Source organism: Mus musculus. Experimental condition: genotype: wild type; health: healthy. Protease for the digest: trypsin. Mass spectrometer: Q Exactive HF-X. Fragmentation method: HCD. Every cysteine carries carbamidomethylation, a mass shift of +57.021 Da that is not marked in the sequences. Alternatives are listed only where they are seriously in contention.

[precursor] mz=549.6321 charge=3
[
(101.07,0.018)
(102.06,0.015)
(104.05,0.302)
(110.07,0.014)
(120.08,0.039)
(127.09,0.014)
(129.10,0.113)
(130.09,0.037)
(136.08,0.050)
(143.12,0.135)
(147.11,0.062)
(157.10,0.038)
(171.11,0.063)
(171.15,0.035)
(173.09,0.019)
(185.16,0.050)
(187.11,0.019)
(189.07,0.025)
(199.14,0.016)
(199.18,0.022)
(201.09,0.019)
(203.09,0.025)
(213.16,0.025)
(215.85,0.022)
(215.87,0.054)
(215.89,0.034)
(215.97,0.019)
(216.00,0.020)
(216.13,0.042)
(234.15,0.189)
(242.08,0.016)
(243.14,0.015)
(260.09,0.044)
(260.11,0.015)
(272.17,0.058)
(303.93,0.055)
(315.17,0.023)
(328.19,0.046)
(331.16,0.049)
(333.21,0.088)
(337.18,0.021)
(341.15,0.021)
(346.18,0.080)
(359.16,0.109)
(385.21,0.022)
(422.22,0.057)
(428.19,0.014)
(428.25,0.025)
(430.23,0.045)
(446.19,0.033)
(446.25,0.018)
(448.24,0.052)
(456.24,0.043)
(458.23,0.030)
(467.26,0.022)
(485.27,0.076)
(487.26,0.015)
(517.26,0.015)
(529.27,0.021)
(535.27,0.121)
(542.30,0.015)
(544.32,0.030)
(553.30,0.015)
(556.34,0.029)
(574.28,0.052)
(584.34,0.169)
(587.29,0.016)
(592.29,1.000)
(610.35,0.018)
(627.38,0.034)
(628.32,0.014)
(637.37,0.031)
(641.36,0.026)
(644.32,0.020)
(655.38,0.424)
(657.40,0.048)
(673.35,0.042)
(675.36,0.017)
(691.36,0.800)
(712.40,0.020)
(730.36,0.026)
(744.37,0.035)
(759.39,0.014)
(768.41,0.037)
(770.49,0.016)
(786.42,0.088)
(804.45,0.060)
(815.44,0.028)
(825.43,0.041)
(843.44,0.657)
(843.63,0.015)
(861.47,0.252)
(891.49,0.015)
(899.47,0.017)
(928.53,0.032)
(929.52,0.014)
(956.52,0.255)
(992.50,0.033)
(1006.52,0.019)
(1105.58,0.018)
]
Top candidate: KADIGVAMGIVGSDVSK
ID confidence: firm, 99%
Chemical formula: C70H123N19O24S; Monoisotopic mass: 1645.8709 Da; Error: +2.2 ppm; Explained intensity: 83%; Species: Mus musculus; Neutral mass: 1645.874 Da; Order not fixed by the main ion series: K1-D3
Peaks accounted for: {"147.11": "y1", "234.15": "y2", "333.21": "y3", "448.24": "y4", "535.27": "y5", "592.29": "y6", "691.36": "y7", "346.18": "y7^2", "804.45": "y8", "861.47": "y9", "992.50": "y10", "315.17": "b3", "428.25": "b4", "485.27": "b5", "584.34": "b6", "655.38": "b7", "328.19": "b7^2", "786.42": "b8", "843.44": "b9", "422.22": "b9^2", "956.52": "b10", "129.10": "y1-18", "130.09": "y1-17", "216.13": "y2-18", "430.23": "y4-18", "517.26": "y5-18", "574.28": "y6-18", "673.35": "y7-18", "337.18": "y7-18^2", "467.26": "b5-18", "637.37": "b7-18", "768.41": "b8-18", "825.43": "b9-18", "627.38": "a7", "815.44": "a9", "928.53": "a10", "143.12": "internal-IG-28", "157.10": "internal-GV", "171.11": "internal-IG", "185.16": "internal-IV-28", "187.11": "internal-VS", "189.07": "internal-MG", "203.09": "internal-AM", "213.16": "internal-IV", "242.08": "internal-GSD-18", "260.09": "internal-GSD", "359.16": "internal-VGSD", "385.21": "internal-DIGV", "104.05": "immonium M"}